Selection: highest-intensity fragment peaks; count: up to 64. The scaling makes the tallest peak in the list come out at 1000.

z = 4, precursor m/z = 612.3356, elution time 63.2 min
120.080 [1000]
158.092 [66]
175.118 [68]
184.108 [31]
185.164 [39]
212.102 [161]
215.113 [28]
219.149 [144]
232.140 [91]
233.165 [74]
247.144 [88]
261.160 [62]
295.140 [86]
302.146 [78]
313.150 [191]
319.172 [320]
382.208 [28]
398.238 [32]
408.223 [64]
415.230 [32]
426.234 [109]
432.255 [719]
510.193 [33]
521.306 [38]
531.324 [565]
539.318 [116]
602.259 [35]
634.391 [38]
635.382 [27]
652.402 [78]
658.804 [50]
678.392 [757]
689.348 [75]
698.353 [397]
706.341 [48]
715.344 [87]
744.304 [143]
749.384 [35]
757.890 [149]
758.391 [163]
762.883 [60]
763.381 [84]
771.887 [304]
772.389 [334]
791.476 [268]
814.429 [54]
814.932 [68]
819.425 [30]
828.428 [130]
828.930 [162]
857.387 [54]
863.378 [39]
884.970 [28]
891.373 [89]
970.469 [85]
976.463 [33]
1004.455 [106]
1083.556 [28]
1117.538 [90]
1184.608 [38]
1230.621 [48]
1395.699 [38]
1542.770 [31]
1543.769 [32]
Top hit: PNTILLPHHADADFLLFVLSGR
Confidence: 99%
Modified residues: none; Chemical formula: C114H176N30O30; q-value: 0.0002; Neutral mass: 2445.313 Da; Order not fixed by the main ion series: P1-N2, P7-D13
Peak assignments:
* 120.080 = immonium F
* 678.392 = y6
* 432.255 = y4
* 531.324 = y5
* 698.353 = b13(2+)
* 772.389 = b14(2+) iso1
* 319.172 = y3
* 771.887 = b14(2+)
* 791.476 = y7
* 313.150 = b3
* 828.930 = b15(2+) iso1
* 212.102 = b2
* 219.149 = internal FV-CO
* 828.428 = b15(2+)
* 539.318 = b5
* 426.234 = b4
* 232.140 = y2
* 247.144 = internal FV
* 295.140 = b3-H2O
* 763.381 = b14-NH3(2+)
* 302.146 = y3-NH3
* 652.402 = b6
* 689.348 = b13-H2O(2+)
* 233.165 = internal FL-CO
* 175.118 = y1
* 158.092 = y1-NH3
* 408.223 = b4-H2O
* 261.160 = internal FL
* 762.883 = b14-H2O(2+)
* 521.306 = b5-H2O
* 1395.699 = b13
* 634.391 = b6-H2O
* 415.230 = y4-NH3
* 1543.769 = b14 iso1
* 398.238 = a4
* 184.108 = a2
* 1542.770 = b14
* 819.425 = b15-H2O(2+)
* 884.970 = b16(2+)
* 215.113 = y2-NH3

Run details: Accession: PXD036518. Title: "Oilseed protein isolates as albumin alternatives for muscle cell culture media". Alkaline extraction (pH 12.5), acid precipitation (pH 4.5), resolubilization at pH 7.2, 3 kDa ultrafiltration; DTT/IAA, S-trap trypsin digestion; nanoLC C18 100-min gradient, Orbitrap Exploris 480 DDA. Sample conditions: organism: Glycine max; material: soybean protein isolate; extract: alkaline extraction, acid precipitation, soluble at pH 7.2, ultrafiltration 3 kDa. The protease used was trypsin. Mass spectrometer Orbitrap Exploris 480, fragmentation HCD.